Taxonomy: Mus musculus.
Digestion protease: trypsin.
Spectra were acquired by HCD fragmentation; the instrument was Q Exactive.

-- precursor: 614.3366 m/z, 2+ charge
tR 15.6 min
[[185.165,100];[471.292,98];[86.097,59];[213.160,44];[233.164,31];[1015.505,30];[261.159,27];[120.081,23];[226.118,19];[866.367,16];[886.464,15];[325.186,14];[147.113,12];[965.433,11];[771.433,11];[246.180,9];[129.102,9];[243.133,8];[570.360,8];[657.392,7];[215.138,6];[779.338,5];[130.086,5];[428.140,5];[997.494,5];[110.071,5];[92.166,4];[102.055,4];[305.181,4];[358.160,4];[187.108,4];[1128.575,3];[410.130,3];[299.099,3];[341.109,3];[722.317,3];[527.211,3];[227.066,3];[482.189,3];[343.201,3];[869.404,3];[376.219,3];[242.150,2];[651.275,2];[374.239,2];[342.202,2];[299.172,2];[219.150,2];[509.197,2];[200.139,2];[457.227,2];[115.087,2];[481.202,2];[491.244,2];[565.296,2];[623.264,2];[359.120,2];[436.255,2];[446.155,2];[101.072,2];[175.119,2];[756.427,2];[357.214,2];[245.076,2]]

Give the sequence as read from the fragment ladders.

Taking the precursor at m/z 614.3366 with its charge of 2+, we get a neutral mass of 1226.659 Da.

y series | from C-terminus | start H2O + H+ (19.018):
y1 147.113: +128.095 = K
y2 246.180: +99.067 = V
y3 374.239: +128.059 = Q
y4 471.292: +97.053 = P
y5 570.360: +99.068 = V
y6 657.392: +87.032 = S
y7 771.433: +114.041 = N
y8 886.464: +115.031 = D
y9 1015.505: +129.041 = E
Subtract the last y ion from the whole peptide (MH+): 212.16 = a gap that may be L/I + V (this step gives no order)

The b series is read from the N-terminus and starts from a proton (1.007):
b2 213.160: +212.153 = a gap that may be L/I + V (this step gives no order)
b3 342.202: +129.042 = E
b4 457.227: +115.025 = D

Putting the steps together: [212.153]EDNSVPQVK. This is not a full sequence.

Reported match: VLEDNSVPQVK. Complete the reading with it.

212.153 Da is VL, whose residues add up to 212.152.
Peptide mass: 1226.651 Da (calculated).

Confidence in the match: almost certain, 99%
Explained peaks: 86.097 immonium L/I; 101.072 immonium Q; 102.055 immonium E; 129.102 y1-H2O; 130.086 y1-NH3; 147.113 y1; 185.165 a2; 187.108 int. SV; 213.160 b2; 215.138 int. LE-CO; 226.118 int. PQ; 227.066 int. ED-H2O; 243.133 int. LE; 245.076 int. ED; 246.180 y2; 325.186 int. VPQ; 341.109 int. EDN-H2O; 342.202 b3; 357.214 y3-NH3; 358.160 int. LED; 359.120 int. EDN; 374.239 y3; 457.227 b4; 471.292 y4; 570.360 y5; 657.392 y6; 771.433 y7; 886.464 y8; 997.494 y9-H2O; 1015.505 y9